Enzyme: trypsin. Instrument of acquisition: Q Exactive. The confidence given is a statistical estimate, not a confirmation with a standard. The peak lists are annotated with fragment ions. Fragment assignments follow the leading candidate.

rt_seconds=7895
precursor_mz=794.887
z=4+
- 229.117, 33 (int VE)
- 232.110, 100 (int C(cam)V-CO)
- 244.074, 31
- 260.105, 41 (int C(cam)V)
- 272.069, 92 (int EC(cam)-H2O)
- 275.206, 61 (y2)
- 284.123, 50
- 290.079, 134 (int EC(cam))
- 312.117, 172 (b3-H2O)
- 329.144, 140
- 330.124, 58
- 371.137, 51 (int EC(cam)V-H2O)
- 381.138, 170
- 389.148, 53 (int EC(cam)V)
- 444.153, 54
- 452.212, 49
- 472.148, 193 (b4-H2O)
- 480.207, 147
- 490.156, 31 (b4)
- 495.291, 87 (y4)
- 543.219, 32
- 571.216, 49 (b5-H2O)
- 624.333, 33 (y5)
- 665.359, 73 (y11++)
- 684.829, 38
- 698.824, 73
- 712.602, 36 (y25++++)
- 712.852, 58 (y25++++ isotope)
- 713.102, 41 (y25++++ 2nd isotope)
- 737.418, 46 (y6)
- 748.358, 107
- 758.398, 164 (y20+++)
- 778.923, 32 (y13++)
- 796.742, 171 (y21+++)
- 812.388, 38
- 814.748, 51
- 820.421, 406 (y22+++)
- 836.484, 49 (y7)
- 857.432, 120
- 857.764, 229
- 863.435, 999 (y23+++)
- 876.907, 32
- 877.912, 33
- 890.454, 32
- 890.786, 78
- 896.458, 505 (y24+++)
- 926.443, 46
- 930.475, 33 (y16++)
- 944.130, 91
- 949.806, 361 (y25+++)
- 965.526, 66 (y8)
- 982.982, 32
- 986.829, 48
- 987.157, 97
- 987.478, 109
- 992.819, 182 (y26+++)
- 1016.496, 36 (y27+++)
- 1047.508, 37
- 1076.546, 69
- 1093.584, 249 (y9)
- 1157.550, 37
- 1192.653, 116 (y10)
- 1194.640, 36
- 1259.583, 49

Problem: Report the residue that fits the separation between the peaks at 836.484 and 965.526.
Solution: Delta = 129.042; match: glutamate (E) (residue mass 129.043).

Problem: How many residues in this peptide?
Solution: It has 28 residues.

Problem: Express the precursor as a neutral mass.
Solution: In daltons, 3175.519, from (m/z − 1.00728) × 4.

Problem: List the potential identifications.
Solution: EAEC(cam)VEADSGRLSSELNHVQEVLEGYKK
Assignment confidence: confident